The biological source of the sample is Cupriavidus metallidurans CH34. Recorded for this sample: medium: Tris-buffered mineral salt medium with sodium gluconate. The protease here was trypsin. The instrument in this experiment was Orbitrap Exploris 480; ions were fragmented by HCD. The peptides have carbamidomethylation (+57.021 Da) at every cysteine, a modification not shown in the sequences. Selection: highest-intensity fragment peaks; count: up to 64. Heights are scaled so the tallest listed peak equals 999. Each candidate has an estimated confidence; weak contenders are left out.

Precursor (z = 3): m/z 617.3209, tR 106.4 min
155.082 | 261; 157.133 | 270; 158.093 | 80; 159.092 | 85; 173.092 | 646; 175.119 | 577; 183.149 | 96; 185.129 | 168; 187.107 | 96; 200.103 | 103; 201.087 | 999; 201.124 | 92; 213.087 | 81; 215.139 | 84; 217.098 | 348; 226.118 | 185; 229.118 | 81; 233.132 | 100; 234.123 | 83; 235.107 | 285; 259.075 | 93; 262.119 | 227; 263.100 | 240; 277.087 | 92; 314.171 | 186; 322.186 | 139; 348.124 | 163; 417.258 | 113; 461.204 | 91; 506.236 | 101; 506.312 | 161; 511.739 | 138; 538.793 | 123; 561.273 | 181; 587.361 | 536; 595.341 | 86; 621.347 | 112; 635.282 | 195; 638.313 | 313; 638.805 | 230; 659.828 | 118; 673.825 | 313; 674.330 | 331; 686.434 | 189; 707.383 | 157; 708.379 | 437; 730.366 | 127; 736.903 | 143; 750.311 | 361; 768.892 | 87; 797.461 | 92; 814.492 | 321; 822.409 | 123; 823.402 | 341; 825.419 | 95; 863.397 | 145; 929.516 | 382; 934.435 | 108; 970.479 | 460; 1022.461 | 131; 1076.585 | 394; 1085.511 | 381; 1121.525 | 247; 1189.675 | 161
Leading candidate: AELAEM[Oxidation]LFDQVGLNKR - secure
Modified residues: oxidation on M6 | Monoisotopic mass: 1848.9404 Da | Precursor error: +0.3 ppm | Intensity explained: 38% | Bonds covered: 10 of 15 | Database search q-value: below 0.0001 | Protein: Integration host factor subunit alpha (ihfA, Q1LP74)
Peaks accounted for: y1 175.12; y3 417.26; y5 587.36; y6 686.43; y7 814.49; y8 929.52; y9 1076.59; y9++ 538.79; y10 1189.68; y10++ 595.34; y13++ 768.89; b2 201.09; b3 314.17; y1-NH3 158.09; y7-NH3 797.46; a2 173.09; internal AEM[Oxidation] 348.12; internal LAEM[Oxidation] 461.20